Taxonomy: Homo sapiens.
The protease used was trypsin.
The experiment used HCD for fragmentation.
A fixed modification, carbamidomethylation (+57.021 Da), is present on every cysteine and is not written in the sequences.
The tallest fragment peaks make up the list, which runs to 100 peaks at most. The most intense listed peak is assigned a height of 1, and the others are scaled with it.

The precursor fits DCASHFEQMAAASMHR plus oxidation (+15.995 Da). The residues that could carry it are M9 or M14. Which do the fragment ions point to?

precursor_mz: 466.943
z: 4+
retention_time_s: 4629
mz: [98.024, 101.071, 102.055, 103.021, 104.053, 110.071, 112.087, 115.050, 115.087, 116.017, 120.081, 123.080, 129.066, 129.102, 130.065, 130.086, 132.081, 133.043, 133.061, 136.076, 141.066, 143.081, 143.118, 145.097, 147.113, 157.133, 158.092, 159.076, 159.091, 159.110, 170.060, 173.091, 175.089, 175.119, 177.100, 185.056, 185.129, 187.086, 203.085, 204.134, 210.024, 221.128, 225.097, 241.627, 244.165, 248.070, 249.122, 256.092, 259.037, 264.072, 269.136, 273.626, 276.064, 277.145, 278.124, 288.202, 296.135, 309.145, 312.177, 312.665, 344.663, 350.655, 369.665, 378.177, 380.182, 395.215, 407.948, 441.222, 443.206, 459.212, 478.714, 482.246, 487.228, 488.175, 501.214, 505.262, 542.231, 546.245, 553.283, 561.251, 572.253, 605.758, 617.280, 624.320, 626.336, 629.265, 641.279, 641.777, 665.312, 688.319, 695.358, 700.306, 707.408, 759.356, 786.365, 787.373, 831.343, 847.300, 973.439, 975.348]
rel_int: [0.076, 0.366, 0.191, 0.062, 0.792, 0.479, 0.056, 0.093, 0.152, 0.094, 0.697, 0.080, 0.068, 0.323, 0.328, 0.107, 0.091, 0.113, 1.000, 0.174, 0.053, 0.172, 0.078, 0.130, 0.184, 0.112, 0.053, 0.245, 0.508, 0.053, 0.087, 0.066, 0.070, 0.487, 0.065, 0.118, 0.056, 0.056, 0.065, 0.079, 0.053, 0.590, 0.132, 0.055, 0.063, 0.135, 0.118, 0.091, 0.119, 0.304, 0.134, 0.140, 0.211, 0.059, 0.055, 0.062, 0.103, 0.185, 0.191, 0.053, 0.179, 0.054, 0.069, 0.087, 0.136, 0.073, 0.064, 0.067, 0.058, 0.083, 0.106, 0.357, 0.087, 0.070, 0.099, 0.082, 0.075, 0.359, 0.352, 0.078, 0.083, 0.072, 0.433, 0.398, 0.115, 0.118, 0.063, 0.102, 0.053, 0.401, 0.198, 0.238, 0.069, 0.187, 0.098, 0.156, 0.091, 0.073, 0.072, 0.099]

M14 fits y4 at 546.245, y5 at 617.280 and y6 at 688.319; the alternative, M9, fails to. The modification lies on M14, hence DCASHFEQMAAASM[Oxidation]HR.

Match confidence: firm, 99%
Explained peaks: 101.071 = immonium Q | 102.055 = immonium E | 104.053 = immonium M | 110.071 = immonium H | 112.087 = immonium R-NH3 | 120.081 = immonium F | 133.043 = immonium C(cam) | 158.092 = y1-NH3 | 175.119 = y1 | 241.627 = y4-CH4SO++ | 248.070 = a2 | 273.626 = y4++ | 276.064 = b2 | 277.145 = y5-CH4SO++ | 278.124 = int(ASH-H2O) | 296.135 = int(ASH) | 309.145 = y5++ | 312.177 = y2 | 312.665 = y6-CH4SO++ | 344.663 = y6++ | 380.182 = y7++ | 395.215 = y3-CH4SO | 443.206 = int(ASHF) | 459.212 = y3 | 482.246 = y4-CH4SO | 501.214 = y9-NH3++ | 546.245 = y4 | 553.283 = y5-CH4SO | 617.280 = y5 | 624.320 = y6-CH4SO | 688.319 = y6 | 695.358 = y7-CH4SO | 759.356 = y7 | 847.300 = b7